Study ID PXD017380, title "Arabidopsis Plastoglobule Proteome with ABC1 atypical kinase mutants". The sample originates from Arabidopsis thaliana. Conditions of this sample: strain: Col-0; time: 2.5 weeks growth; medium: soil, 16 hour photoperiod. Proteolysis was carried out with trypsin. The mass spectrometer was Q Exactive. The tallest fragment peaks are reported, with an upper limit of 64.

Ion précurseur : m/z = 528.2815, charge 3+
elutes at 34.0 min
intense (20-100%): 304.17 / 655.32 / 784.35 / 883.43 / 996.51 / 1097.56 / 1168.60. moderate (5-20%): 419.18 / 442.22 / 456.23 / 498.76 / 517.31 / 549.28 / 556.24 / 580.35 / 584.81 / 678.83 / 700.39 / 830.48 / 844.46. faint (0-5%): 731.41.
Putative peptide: ILGMATLVEVHDER (secure)
PTMs: none | Share of listed intensity explained: 79% | Bonds covered: 9 of 13 | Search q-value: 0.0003 | Measured neutral mass: 1581.823 Da
Identified fragments:
| m/z | ion |
|---|---|
| 419.18 | y3 |
| 442.22 | y7^2 |
| 498.76 | y8^2 |
| 549.28 | y9^2 |
| 556.24 | y4 |
| 584.81 | y10^2 |
| 655.32 | y5 |
| 678.83 | y12^2 |
| 784.35 | y6 |
| 883.43 | y7 |
| 996.51 | y8 |
| 1097.56 | y9 |
| 1168.60 | y10 |